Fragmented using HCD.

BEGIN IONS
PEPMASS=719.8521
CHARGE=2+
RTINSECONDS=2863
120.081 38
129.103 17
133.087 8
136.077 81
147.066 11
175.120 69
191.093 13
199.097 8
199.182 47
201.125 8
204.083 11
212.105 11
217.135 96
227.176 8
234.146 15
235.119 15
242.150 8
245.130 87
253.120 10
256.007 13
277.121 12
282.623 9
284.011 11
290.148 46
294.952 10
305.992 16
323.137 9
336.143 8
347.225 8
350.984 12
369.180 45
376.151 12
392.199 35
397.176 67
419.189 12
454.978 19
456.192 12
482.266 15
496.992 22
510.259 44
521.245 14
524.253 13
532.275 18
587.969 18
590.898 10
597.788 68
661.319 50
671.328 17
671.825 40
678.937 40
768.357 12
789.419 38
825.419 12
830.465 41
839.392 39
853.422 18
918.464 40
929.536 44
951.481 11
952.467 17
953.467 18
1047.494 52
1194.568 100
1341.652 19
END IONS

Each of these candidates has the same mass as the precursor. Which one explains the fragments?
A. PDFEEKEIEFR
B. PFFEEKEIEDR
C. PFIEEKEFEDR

Answer: B, PFFEEKEIEDR.

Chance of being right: 99%
Annotation:
* 120.081 = imm(F)
* 175.120 = y(1)
* 217.135 = a(2)
* 245.130 = b(2)
* 277.121 = internal FE
* 290.148 = y(2)
* 392.199 = b(3)
* 419.189 = y(3)
* 521.245 = b(4)
* 524.253 = y(8)^2
* 532.275 = y(4)
* 597.788 = y(9)^2
* 661.319 = y(5)
* 671.328 = y(10)^2
* 789.419 = y(6)
* 918.464 = y(7)
* 1047.494 = y(8)
* 1194.568 = y(9)
* 1341.652 = y(10)